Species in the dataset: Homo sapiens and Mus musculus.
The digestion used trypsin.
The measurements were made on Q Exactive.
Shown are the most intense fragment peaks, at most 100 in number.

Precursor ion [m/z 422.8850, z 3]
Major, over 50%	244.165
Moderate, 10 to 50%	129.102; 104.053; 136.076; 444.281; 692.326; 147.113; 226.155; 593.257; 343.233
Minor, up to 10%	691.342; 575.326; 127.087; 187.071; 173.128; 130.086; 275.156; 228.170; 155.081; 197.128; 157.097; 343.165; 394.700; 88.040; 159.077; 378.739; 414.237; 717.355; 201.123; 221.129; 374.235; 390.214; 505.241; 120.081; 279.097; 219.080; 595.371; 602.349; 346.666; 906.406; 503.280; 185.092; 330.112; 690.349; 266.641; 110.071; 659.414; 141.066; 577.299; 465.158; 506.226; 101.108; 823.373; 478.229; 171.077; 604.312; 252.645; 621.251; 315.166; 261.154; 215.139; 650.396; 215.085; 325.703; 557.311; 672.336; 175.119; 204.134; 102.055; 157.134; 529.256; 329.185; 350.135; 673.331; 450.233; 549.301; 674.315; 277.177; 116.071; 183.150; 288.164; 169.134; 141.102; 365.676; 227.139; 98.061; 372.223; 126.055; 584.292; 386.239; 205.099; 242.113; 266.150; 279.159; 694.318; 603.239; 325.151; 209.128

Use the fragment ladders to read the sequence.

From precursor m/z 422.8850 and charge 3+, the neutral mass comes to 1265.633 Da.

y series, C-terminal residue first, counted from water plus a proton (19.018):
y1 147.113: +128.095 = K
y2 244.165: +97.052 = P
y3 343.233: +99.068 = V
y4 444.281: +101.048 = T
y5 575.326: +131.045 = M
y6 690.349: +115.023 = D
What is left from the last y ion to MH+: 576.29 = unidentified residues

Stepping through the b ions from the N-terminus, beginning from a proton (1.007):
b2 228.170: +227.163 = a mass that would fit K + V
b? 414.237: +186.067 = a mass that would fit W, or A + D, or E + G
b? 577.299: +163.062 = Y
b? 692.326: +115.027 = D
b? 823.373: +131.047 = M

Partial sequence: [227.163][186.067]YDMTVPK.

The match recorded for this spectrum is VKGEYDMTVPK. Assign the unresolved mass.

Gap 227.163 -> VK (227.163)
Gap 186.067 -> GE (186.064)
Total: 1265.633 Da calculated, 1265.633 Da from the precursor.

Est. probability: 0.99
What each peak is: 88.040: immonium D, 101.108: immonium K, 102.055: immonium E, 104.053: immonium M, 129.102: y1-H2O, 130.086: y1-NH3, 136.076: immonium Y, 147.113: y1, 159.077: internal GE-CO, 169.134: internal VP-CO, 173.128: internal TV-CO, 187.071: internal GE, 197.128: internal VP, 201.123: internal TV, 226.155: y2-H2O, 227.139: y2-NH3, 228.170: b2, 244.165: y2, 279.097: internal YD, 279.159: y5-H2O^2, 288.164: y5^2, 315.166: internal KGE, 343.233: y3, 346.666: b6^2, 350.135: internal GEY, 386.239: a4, 414.237: b4, 444.281: y4, 465.158: internal GEYD, 478.229: internal KGEY, 549.301: a5, 557.311: y5-H2O, 575.326: y5, 577.299: b5, 584.292: y10^2, 672.336: y6-H2O, 674.315: b6-H2O, 690.349: y6, 692.326: b6, 823.373: b7, 906.406: b8-H2O